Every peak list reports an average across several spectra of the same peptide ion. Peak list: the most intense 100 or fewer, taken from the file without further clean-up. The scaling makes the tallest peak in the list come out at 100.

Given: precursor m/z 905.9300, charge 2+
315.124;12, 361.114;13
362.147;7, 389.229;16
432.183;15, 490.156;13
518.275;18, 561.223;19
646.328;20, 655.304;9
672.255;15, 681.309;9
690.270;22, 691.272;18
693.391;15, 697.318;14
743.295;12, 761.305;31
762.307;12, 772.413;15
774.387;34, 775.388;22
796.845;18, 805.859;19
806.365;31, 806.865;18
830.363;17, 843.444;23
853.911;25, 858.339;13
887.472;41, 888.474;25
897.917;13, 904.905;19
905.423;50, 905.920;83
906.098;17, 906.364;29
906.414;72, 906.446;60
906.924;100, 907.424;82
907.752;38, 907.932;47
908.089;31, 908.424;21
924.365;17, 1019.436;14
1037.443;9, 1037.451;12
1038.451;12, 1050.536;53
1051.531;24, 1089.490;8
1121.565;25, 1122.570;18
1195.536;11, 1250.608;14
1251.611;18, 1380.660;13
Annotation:
ion	m/z
y3	389.23
y4	518.28
y5	646.33
y6	774.39
y7	887.47
y8	1050.54
y9	1121.57
y10	1250.61
y13++	805.86
b4	432.18
b5	561.22
b6	690.27
b7	761.31
b8	924.37
b9	1037.45
y11-H2O++	681.31
y13-H2O++	796.85
b6-H2O	672.26
b7-H2O	743.30
b9-H2O	1019.44
p++	905.92
internal-C[Carbamidomethyl]AE	361.11
internal-C[Carbamidomethyl]AEE	490.16
b6 isotope	691.27
b7 isotope	762.31
y6 isotope	775.39
y13++ isotope	806.37
y13++ 2nd isotope	806.87
y7 isotope	888.47
p++ isotope	906.41
p++ 2nd isotope	906.92
p++ 3rd isotope	907.42
b9 isotope	1038.45
y8 isotope	1051.53
y9 isotope	1122.57
y10 isotope	1251.61
Interpretation: SLC[Carbamidomethyl]AEEAYLQQELEK [0.99]
Modifications: carbamidomethylation on C3
Elemental formula: C77H123N19O29S
Bond coverage: 10 of 14
Order taken from the database: S1-L2, C3-A4, L13-K15

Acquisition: Sample source (organism): Zea mays. Fragmentation | CID.